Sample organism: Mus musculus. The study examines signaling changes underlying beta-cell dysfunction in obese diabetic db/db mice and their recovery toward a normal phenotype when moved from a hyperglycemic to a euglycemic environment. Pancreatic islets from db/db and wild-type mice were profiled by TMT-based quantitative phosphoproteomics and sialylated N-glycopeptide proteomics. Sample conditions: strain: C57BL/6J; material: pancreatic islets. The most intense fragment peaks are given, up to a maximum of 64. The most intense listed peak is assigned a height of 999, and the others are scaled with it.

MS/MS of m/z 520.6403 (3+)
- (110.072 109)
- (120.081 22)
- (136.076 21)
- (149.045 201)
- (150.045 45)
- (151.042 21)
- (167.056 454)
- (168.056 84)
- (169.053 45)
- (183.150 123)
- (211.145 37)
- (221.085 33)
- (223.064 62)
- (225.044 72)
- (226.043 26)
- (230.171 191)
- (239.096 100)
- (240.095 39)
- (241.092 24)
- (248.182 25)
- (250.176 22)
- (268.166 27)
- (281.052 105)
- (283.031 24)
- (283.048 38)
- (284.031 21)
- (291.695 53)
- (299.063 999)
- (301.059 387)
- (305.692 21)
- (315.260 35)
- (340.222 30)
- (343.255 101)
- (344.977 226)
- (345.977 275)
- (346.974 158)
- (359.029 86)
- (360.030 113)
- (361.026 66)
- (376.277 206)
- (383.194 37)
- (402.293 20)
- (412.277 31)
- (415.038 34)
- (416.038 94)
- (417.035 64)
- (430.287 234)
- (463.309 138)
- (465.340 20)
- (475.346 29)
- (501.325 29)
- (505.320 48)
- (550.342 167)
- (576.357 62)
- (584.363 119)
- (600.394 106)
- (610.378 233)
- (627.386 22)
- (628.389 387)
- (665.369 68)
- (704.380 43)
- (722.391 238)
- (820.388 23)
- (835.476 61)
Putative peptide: (tmt)-LSPTPLGN(deam)SSK(tmt)
Probability correct: 0.99
Modified residues: a TMT 6/10/11-plex tag on the N-terminus, deamidation on N8 and a TMT 6/10/11-plex tag on K11
Formula: C63[13C]8H120N14[15N]2O22
Calculated monoisotopic mass: 1558.8972 Da
Share of listed intensity explained: 33%
Bond coverage: 9 of 10
Protein: Platelet-derived growth factor receptor beta (Pdgfrb, P05622)
Order not shown by the fragments: P3-T4
Marked peaks: {"628.389": "b4+", "722.391": "y5+", "430.287": "b2+", "610.378": "b4-H2O+", "376.277": "y1+", "230.171": "cleaved tag", "550.342": "y3+", "463.309": "y2+", "600.394": "a4+", "343.255": "b1+", "665.369": "y4+", "835.476": "y6+", "704.380": "y5-H2O+", "383.194": "SPTP internal", "315.260": "a1+", "412.277": "b2-H2O+", "268.166": "PLG internal", "402.293": "a2+"}